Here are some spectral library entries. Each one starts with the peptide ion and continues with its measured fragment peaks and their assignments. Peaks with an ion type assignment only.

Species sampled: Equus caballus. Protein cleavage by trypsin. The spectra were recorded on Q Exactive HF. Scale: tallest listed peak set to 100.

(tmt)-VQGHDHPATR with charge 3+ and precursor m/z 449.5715
110.072	100	imm(H)
141.102	3	int(PA-CO)
158.092	4	y1-NH3+
169.097	7	int(PA)
175.119	16	y1+
222.632	6	y4++
225.098	7	int(HD-CO)
230.170	14	whole tag
235.118	3	int(HP)
253.093	11	int(HD)
259.140	6	y2-NH3+
270.144	3	int(PAT)
276.166	4	y2+
291.162	4	y5++
301.244	8	a1+
310.114	2	int(GHD)
326.192	6	b4++
329.238	12	b1+
330.176	3	y3-NH3+
347.204	11	y3+
374.701	3	b5-H2O++
383.706	10	b5++
427.230	9	y4-NH3+
429.302	2	a2+
438.173	2	int(QGHD)
443.230	2	b6-H2O++
444.256	73	y4+
452.235	7	b6++
457.297	16	b2+
486.324	3	a3+
514.319	24	b3+
563.304	2	y5-H2O+
581.315	18	y5+
623.382	7	a4+
651.377	5	b4+
696.342	6	y6+
766.404	25	b5+
Conf.: 99%